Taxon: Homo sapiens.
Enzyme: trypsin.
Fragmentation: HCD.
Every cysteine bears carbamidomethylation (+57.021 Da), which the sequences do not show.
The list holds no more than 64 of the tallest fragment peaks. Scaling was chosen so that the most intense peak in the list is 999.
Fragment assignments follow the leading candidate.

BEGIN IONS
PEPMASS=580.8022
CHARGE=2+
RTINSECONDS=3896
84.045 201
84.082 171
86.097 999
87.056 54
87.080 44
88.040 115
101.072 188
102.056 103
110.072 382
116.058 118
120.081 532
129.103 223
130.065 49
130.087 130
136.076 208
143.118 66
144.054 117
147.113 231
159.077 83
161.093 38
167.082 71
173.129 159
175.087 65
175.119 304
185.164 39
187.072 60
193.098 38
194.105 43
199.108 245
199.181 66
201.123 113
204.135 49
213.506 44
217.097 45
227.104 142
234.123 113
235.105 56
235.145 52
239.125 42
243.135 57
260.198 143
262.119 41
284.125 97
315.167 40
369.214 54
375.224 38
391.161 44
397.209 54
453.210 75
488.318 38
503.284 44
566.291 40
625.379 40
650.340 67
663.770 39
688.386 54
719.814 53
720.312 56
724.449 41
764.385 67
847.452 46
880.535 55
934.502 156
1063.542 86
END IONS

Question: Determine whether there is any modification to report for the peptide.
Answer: None to report.

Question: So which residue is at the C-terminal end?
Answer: Lysine, i.e. K.

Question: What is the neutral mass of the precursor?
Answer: 1159.590 Da [(m/z − 1.00728) × 2].

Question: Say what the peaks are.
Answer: 84.045 = E-18 immonium | 84.082 = K-17 immonium | 86.097 = L/I immonium | 87.056 = N immonium | 88.040 = D immonium | 101.072 = Q immonium | 102.056 = E immonium | 120.081 = F immonium | 129.103 = y1-18 | 130.087 = y1-17 | 147.113 = y1 | 159.077 = internal-EG-28 | 187.072 = internal-EG | 199.108 = a2 | 227.104 = b2 | 234.123 = internal-NF-28 | 260.198 = y2 | 262.119 = internal-NF | 284.125 = b3 | 369.214 = a4 | 375.224 = y3 | 391.161 = internal-FQD | 397.209 = b4 | 503.284 = y4 | 934.502 = y8 | 1063.542 = y9

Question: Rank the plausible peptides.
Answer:
* PEGLNFQDLK 0.99

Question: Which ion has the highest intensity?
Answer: Assignment for m/z 86.097: L/I immonium, i.e. the immonium ion of leucine or isoleucine.